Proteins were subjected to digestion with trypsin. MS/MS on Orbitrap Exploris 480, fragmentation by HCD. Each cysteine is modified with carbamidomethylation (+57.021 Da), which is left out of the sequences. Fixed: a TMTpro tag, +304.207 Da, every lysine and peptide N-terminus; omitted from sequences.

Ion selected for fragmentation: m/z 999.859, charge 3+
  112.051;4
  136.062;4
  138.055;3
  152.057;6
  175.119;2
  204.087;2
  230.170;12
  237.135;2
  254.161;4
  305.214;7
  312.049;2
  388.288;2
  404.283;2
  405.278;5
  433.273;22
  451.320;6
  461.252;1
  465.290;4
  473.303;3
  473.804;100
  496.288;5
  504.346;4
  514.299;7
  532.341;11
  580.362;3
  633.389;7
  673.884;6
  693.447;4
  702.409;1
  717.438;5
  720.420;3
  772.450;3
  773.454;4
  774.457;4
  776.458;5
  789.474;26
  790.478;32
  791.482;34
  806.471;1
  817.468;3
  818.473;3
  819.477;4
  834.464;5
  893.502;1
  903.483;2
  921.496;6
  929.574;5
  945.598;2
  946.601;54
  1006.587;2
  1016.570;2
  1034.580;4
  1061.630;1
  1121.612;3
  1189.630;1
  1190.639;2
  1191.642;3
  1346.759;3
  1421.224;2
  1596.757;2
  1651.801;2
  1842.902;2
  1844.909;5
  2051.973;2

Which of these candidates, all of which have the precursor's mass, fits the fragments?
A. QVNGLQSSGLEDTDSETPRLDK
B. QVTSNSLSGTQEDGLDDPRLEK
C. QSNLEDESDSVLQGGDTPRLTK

Answer: B (QVTSNSLSGTQEDGLDDPRLEK). Matching the b and y ions to the spectrum gives 3 for A, 18 for B and 2 for C.

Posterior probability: 0.99
Matched peaks: 254.161: PR internal, 305.214: tag ion, 405.278: a1, 433.273: b1, 451.320: y1, 465.290: y5-17(2+), 473.804: y5(2+), 496.288: PRLE internal, 504.346: a2, 532.341: b2, 580.362: y2, 633.389: b3, 673.884: y9(2+), 693.447: y3, 702.409: b4-18, 720.420: b4, 806.471: a5, 834.464: b5, 893.502: a6, 903.483: b6-18, 921.496: b6, 929.574: y5-17, 946.601: y5, 1006.587: a7, 1016.570: b7-18, 1034.580: b7, 1061.630: y6, 1121.612: b8, 1346.759: y9, 1651.801: b13, 2051.973: b17